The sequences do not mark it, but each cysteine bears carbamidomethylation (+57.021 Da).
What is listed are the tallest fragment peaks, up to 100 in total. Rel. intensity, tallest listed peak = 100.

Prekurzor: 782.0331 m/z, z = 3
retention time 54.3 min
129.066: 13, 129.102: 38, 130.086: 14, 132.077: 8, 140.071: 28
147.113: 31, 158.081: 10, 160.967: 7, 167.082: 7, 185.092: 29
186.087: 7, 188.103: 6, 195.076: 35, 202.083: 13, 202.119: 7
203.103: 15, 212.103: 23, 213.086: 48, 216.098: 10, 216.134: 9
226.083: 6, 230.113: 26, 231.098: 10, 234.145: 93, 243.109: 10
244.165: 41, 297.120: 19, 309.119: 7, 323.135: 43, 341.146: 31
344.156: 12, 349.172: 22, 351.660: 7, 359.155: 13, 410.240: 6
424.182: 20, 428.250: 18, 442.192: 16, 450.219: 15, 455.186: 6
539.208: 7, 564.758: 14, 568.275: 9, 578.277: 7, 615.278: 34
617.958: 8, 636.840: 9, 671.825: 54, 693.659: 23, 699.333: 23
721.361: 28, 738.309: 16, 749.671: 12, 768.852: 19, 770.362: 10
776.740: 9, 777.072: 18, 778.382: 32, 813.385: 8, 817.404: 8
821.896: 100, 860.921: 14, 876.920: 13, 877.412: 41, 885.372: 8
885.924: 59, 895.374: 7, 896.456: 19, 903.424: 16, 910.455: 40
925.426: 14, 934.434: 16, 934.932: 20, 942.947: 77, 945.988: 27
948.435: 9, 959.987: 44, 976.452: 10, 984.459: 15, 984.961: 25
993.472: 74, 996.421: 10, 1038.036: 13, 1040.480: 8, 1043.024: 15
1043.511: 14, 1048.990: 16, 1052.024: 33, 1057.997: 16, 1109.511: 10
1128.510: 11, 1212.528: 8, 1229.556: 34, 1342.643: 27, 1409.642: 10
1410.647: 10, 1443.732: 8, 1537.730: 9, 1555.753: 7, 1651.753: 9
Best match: ETQTNQSNVLTSRFCQTDSK [secure, 99%]
Molecular formula: C94H154N30O38S
Calculated mass: 2343.0761 Da
Precursor error: +0.6 ppm
Share of listed intensity explained: 60%
Bonds covered: 17 of 19
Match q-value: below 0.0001
Protein match: Uncharacterized protein LOC113498449 (LOC113498449, A0A7E5W0W7)
Taxon: Trichoplusia ni
Observed mass: 2343.077 Da
What each peak is: [(821.90, "y14(2+)"), (234.15, "y2"), (942.95, "y16(2+)"), (993.47, "y17(2+)"), (885.92, "y15(2+)"), (671.83, "y11(2+)"), (213.09, "b2-H2O"), (877.41, "y15-NH3(2+)"), (129.10, "y1-H2O"), (615.28, "y10(2+)"), (1229.56, "y10"), (778.38, "y13(2+)"), (147.11, "y1"), (341.15, "b3-H2O"), (721.36, "y12(2+)"), (1342.64, "y11"), (230.11, "int TQ"), (984.96, "y17-NH3(2+)"), (212.10, "int TQ-H2O"), (349.17, "y3"), (934.93, "y16-NH3(2+) M+1"), (428.25, "int NVLT"), (442.19, "b4-H2O"), (738.31, "y6"), (934.43, "y16-NH3(2+)"), (1048.99, "y18-NH3(2+)"), (984.46, "y17-H2O(2+)"), (203.10, "a2"), (450.22, "y4"), (130.09, "y1-NH3"), (564.76, "y9(2+)"), (359.16, "b3"), (876.92, "y15-H2O(2+)"), (202.08, "int SN"), (344.16, "int QTN"), (1128.51, "y9"), (231.10, "b2"), (243.11, "int NQ"), (216.10, "int TN"), (216.13, "y2-H2O"), (1537.73, "y13-H2O"), (813.39, "y14-NH3(2+)"), (1212.53, "y10-NH3"), (885.37, "y7"), (202.12, "int TQ-CO"), (578.28, "y5"), (1555.75, "y13"), (188.10, "int TN-CO")]

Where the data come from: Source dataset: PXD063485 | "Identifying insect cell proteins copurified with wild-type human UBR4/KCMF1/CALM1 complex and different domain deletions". Sample origin: Trichoplusia ni. The digestion used trypsin. Acquisition: HCD on Orbitrap Exploris 480.